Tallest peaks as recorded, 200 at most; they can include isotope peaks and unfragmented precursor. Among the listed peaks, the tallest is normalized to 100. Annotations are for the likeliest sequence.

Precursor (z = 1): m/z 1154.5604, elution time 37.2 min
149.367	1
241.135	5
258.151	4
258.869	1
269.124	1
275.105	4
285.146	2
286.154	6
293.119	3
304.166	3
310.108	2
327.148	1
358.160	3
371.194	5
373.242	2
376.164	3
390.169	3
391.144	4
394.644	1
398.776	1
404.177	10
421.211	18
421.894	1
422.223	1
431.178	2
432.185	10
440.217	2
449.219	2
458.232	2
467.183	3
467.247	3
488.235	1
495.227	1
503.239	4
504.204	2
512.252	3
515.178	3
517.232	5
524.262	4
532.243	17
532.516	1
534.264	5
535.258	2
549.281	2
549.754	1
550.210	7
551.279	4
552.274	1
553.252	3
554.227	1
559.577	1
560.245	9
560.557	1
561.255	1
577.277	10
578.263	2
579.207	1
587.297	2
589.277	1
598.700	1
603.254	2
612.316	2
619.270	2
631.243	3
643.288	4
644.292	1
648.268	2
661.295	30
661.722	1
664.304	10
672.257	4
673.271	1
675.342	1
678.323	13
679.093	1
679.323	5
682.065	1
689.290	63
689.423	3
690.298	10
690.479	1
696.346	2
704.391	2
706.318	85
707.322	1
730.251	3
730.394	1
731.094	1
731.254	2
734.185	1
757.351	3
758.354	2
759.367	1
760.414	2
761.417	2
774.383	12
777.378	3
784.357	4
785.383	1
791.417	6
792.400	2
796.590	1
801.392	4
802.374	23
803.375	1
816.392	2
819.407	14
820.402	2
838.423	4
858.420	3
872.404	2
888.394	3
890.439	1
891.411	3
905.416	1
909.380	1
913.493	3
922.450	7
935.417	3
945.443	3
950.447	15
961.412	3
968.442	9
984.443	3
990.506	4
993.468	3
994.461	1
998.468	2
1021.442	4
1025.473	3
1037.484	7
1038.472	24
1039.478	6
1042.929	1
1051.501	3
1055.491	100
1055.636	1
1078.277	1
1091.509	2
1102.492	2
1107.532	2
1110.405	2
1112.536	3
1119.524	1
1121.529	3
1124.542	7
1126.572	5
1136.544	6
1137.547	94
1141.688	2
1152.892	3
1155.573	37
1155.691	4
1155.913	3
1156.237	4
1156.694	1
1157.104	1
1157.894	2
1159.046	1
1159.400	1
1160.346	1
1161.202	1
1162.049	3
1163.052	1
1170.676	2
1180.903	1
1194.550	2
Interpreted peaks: 998.468: y8, 286.154: b2, 449.219: b3, 577.277: b4, 706.318: b5, 819.407: b6, 950.447: b7, 1037.484: b8, 560.245: b4-NH3, 689.290: b5-NH3, 801.392: b6-H2O, 802.374: b6-NH3, 549.281: a4, 678.323: a5, 791.417: a6, 922.450: a7, 1136.544: precursor-H2O, 1137.547: precursor-NH3, 275.105: internal EY-H2O, 293.119: internal EY, 371.194: internal QEL, 534.264: internal YQEL, 535.258: internal YQEL isotope, 561.255: b4-NH3 isotope, 679.323: a5 isotope, 690.298: b5-NH3 isotope, 707.322: b5 isotope, 803.375: b6-NH3 isotope, 820.402: b6 isotope
Match: REYQELMSV
Posterior probability: 0.99
Formula: C49H79N13O17S
Share of listed intensity explained: 42%
Bonds covered: 8 of 8

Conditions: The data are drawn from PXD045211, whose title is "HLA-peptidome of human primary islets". Material from Homo sapiens was analysed. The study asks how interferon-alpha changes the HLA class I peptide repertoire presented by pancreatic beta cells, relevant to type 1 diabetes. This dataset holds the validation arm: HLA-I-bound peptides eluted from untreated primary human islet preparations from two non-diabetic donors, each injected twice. Sample conditions: material: pancreatic islets; clinical group: non-diabetic donor; treatment: none (untreated); extract: HLA class I-bound peptides (W6/32 immunoprecipitation). No protease was added before measurement. Instrument used: timsTOF SCP.